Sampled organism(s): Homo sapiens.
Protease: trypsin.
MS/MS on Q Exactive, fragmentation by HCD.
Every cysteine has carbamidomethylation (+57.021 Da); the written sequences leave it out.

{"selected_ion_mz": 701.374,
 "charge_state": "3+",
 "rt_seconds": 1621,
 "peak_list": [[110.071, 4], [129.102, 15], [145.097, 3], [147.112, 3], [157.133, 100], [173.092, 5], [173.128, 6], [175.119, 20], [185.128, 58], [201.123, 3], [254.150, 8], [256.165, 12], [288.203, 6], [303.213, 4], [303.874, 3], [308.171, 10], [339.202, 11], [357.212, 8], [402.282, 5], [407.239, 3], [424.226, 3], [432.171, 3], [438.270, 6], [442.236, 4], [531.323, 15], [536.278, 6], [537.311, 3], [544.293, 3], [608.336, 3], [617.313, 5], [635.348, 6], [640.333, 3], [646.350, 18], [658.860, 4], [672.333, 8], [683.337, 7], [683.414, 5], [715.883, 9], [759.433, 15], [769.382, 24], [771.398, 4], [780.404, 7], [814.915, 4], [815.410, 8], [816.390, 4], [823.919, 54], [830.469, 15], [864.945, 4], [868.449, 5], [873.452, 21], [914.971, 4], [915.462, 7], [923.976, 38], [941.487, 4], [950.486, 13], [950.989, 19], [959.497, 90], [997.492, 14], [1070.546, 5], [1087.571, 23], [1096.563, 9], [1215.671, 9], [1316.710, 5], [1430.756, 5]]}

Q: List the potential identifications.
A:
1. AIATVSENTKQEAIDEVKR	very high

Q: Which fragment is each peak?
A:
ion	m/z
a2+	157.133
b2+	185.128
y14++	823.919
y16++	923.976
y9+	1087.571
y15++	873.452
y1+	175.119
y17-NH3++	950.989
y5+	646.350
y4+	531.323
y7+	830.469
y6+	759.433
y17-H2O++	950.486
b3+	256.165
b4-H2O+	339.202
y12++	715.883
y10+	1215.671
y14-NH3++	815.410
b4+	357.212
y13++	780.404
y16-NH3++	915.462
b5-H2O+	438.270
int TV-CO	173.128
int AT	173.092
y3+	402.282
y9-NH3+	1070.546
y11+	1316.710
y12+	1430.756
y15-NH3++	864.945
y11++	658.860
y13-H2O++	771.398
y2+	303.213
y16-H2O++	914.971
y14-H2O++	814.915
y9++	544.293
int TV	201.123
int AT-CO	145.097
y10++	608.336
int SENT	432.171

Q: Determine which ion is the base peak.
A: The peak at m/z 157.133 is assigned to a2+, which represents the first 2 residues (AI), charge 1+, minus CO.